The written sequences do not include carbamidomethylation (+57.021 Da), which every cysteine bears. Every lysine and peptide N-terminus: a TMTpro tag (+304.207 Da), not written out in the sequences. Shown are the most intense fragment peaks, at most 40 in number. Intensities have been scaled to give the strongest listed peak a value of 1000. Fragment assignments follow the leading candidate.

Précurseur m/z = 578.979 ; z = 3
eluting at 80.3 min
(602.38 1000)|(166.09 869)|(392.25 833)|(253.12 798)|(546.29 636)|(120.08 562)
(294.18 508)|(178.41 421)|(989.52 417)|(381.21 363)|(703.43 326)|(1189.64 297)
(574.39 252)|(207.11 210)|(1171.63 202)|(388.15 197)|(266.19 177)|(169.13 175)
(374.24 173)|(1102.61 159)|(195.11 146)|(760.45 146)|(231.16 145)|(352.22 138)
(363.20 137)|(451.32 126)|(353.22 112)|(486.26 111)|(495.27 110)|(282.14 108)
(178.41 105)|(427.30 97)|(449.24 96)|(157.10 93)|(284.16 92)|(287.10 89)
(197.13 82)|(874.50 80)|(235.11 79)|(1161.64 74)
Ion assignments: 166.09: y1, 253.12: y2, 449.24: y4, 546.29: y5, 392.25: b1, 602.38: b3, 703.43: b4, 760.45: b5, 874.50: b6, 989.52: b7, 1102.61: b8, 1189.64: b9, 235.11: y2-H2O, 1171.63: b9-H2O, 574.39: a3, 1161.64: a9, 169.13: internal-PV-CO, 195.11: internal-PP, 197.13: internal-PV, 282.14: internal-SPP, 284.16: internal-PVS, 287.10: internal-GND, 294.18: internal-PPV, 381.21: internal-SPPV, 388.15: internal-TGND, 120.08: imm. F
Peptide call: SPITGNDLSPPVSF
Match confidence: very high, 99%
Other candidates: nothing close
Mods: only the fixed ones
Chemical formula: C72[13C]7H124N16[15N]2O25
Calculated mass: 1733.9161 Da
Protein: Glycine--tRNA ligase (GARS1, P41250)
Residues: 265-278
Precursor neutral mass: 1733.915 Da
Specificity: one end was not made by the enzyme

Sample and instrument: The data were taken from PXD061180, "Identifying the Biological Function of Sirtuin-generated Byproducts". Sample: Homo sapiens. Conditions of this sample: strain: HCT116; material: cell lysate; extract: soluble fraction after 48-58 °C heat gradient; multiplexed treatments: water control, O-acetyl-ADP-ribose, ADP-ribose, nicotinamide, NAD, AMP (1 mM each). Cleavage enzyme: trypsin. Setup: Orbitrap Fusion Lumos, HCD.